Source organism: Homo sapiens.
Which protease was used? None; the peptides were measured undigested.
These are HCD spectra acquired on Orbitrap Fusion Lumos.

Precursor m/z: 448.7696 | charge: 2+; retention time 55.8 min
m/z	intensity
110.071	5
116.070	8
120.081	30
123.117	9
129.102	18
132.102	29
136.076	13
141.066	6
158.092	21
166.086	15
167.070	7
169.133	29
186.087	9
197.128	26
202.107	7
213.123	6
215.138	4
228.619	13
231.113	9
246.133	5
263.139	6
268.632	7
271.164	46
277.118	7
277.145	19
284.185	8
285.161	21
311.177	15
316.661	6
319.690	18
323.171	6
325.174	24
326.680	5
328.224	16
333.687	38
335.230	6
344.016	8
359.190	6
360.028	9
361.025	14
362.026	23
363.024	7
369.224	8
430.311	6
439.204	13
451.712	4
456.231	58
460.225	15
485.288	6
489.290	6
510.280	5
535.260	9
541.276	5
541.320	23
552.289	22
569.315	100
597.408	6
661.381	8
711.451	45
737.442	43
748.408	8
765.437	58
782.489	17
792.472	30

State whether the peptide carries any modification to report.
No, none.

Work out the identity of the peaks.
- 132.102: y1
- 328.224: y3
- 597.408: y5
- 711.451: y6
- 782.489: y7
- 186.087: b2
- 456.231: b4
- 228.619: b4^2
- 569.315: b5
- 285.161: b5^2
- 333.687: b6^2
- 765.437: b7
- 439.204: b4-NH3
- 552.289: b5-NH3
- 325.174: b6-NH3^2
- 748.408: b7-NH3
- 158.092: a2
- 541.320: a5
- 737.442: a7
- 169.133: int(PV-CO)
- 197.128: int(PV)

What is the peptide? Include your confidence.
{"NANRIPVI": 0.99}

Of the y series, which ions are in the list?
y1, y3, y5, y6 and y7.

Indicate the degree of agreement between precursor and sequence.
Computed m/z 448.7693, giving +0.8 ppm error.

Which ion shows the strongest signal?
What appears at m/z 569.315 is b5, namely the first 5 residues (NANRI), charge 1+.

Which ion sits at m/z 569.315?
m/z 569.315 is labelled b5, which refers to the first 5 residues (NANRI), charge 1+.